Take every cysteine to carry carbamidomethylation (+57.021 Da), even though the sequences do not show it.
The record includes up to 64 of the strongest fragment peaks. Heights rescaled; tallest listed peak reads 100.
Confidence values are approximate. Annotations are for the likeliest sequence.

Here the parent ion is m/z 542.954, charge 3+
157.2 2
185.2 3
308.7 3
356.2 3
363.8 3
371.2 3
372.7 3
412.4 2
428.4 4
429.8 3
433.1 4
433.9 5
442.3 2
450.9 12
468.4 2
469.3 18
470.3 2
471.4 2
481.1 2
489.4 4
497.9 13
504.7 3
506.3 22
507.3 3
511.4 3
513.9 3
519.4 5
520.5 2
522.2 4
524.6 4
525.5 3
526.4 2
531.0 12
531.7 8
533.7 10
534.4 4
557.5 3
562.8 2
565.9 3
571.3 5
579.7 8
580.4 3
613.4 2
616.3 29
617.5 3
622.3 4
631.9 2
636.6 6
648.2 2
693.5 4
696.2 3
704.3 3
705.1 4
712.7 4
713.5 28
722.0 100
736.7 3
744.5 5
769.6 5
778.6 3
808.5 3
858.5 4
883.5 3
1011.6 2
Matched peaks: y(12)++ (722.0) | y(5) (616.3) | b(9)++ (506.3) | y(4) (469.3) | y(6) (744.5) | y(7) (858.5) | y(8)++ (511.4) | y(13)++ (778.6) | b(8) (883.5) | y(7)++ (429.8) | b(2) (185.2) | y(4) iso1 (470.3) | b(9) (1011.6) | a(2) (157.2)
Peptide: ALGNHIYNQFINSK(+8.01) [secure, 99%]
Modified residues: a heavy SILAC label on K14; Elemental formula: C67[13C]6H111N19[15N]2O21; Calculated monoisotopic mass: 1625.8405 Da; Intensity explained: 46%; Backbone bonds with an ion: 7 of 13; Observed mass: 1625.840 Da; Order taken from the database: G3-I6, I11-K14

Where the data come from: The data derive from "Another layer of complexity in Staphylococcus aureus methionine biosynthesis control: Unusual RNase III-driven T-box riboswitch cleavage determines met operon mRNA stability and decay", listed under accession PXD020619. Organism: Staphylococcus aureus subsp. aureus str. Newman. The proteins underwent trypsin digestion. Fragmentation by CID. Fragment tolerance: 0.5 m/z.